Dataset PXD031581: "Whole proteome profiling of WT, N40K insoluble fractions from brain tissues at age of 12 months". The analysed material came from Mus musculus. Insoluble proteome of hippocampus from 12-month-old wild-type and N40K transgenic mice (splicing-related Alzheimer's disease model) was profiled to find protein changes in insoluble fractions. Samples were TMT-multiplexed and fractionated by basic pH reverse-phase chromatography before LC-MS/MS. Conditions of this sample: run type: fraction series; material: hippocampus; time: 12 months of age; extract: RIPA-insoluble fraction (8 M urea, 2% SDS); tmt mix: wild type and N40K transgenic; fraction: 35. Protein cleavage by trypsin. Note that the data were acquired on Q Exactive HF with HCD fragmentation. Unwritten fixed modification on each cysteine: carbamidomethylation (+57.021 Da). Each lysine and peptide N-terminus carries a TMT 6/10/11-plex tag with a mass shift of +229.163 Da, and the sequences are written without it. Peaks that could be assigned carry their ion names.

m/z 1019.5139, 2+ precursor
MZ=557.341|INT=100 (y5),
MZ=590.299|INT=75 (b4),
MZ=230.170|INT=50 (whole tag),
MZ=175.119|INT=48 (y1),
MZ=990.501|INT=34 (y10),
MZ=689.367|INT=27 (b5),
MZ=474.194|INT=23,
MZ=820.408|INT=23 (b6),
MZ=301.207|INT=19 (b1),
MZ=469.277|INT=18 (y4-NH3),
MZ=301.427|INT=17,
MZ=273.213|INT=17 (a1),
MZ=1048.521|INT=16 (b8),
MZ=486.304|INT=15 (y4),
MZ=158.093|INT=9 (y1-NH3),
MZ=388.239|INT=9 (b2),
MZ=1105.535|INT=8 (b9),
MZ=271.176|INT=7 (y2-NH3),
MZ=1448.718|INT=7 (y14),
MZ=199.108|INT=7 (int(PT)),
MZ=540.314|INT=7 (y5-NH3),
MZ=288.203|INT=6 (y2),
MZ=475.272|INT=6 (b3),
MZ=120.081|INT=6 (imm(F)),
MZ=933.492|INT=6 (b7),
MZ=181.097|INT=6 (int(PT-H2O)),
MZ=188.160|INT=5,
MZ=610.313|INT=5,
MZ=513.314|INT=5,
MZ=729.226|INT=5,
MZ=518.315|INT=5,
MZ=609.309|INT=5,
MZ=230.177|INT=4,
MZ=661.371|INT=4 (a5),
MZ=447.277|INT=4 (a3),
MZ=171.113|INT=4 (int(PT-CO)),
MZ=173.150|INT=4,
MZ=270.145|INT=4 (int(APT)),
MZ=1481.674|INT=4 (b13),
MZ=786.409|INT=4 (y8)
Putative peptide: ASSDVMLN(+0.98)GFGGDAPTLR (very strong)
Calculated mass: 2037.0040 Da; Share of listed intensity explained: 87%; Backbone bonds with an ion: 14 of 17; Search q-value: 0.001; Source protein: Ankyrin-2 (Ank2, Q8C8R3)